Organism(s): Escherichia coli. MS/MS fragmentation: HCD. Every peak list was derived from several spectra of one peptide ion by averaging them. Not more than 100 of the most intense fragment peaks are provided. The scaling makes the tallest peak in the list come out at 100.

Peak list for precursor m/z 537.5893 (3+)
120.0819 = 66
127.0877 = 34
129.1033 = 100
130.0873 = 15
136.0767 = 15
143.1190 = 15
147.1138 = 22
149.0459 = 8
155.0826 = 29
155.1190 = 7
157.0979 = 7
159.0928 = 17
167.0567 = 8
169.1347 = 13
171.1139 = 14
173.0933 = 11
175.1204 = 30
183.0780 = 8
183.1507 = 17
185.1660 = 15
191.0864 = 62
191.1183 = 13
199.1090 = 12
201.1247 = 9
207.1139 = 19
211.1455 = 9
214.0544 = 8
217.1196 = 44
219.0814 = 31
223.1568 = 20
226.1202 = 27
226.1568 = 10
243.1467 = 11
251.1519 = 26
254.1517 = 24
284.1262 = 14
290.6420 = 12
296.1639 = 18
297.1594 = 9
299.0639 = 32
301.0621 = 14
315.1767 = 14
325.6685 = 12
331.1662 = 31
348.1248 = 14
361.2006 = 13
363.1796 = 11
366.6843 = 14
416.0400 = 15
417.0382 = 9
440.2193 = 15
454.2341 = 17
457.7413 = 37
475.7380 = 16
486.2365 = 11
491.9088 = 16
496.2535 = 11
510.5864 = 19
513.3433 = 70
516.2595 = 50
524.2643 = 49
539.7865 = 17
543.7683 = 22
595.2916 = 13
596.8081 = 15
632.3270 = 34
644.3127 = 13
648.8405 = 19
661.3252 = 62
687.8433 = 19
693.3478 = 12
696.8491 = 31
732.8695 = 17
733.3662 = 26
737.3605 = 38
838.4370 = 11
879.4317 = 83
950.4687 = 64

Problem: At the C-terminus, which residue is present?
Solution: That is tryptophan (W).

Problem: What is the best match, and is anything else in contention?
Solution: M(ox)AEANKAFAHYRW (secure)

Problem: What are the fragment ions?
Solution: 361.2006: y(2), 524.2643: y(3), 661.3252: y(4), 331.1662: y(4)^2, 539.7865: y(8)^2, 596.8081: y(9)^2, 632.3270: y(10)^2, 696.8491: y(11)^2, 219.0814: b(2), 348.1248: b(3), 687.8433: y(11)-H2O^2, 155.0826: b(2)-CH4SO, 284.1262: b(3)-CH4SO, 191.0864: a(2), 516.2595: precursor-CH4SO^3, 120.0819: immonium F, 136.0767: immonium Y, 159.0928: immonium W

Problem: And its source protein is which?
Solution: Small ribosomal subunit protein uS7 (rpsG, P02359), residues 144 to 156.

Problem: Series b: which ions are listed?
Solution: b2 and b3.